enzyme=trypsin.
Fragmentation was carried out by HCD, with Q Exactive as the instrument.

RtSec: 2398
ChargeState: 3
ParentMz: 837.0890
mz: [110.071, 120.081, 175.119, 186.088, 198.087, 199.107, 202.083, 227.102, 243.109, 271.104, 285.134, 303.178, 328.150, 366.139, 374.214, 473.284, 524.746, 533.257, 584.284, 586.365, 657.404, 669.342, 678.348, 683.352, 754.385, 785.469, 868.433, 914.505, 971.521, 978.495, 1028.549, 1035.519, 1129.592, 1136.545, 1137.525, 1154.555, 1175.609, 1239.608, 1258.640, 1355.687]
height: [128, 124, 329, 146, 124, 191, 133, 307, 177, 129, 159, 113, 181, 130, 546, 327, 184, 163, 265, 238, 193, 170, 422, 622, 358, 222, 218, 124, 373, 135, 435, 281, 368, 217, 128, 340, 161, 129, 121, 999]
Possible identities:
1) HFLDAVANQSAPETGGEQALVAQR, 0.99
Mods: none
Monoisotopic mass: 2508.2357 Da
Matched intensity: 86%
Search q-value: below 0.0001
Residues the ladder does not order: H1-F2, L3-A5, Q9-A11
Fragment matches: {"y1": 175.119, "y2": 303.178, "y3": 374.214, "y4": 473.284, "y5": 586.365, "y6": 657.404, "y7": 785.469, "y8": 914.505, "y9": 971.521, "y10": 1028.549, "y11": 1129.592, "y12": 1258.640, "y13": 1355.687, "y13 2+": 678.348, "b2": 285.134, "b5": 584.284, "b6": 683.352, "b7": 754.385, "b8": 868.433, "b11": 1154.555, "y13-H2O 2+": 669.342, "b10-H2O 2+": 533.257, "b11-H2O": 1136.545, "b11-NH3": 1137.525, "internal AN": 186.088, "internal PE-CO": 199.107, "internal PE": 227.102, "internal NQ": 243.109, "internal PET": 328.150, "immonium H": 110.071, "immonium F": 120.081}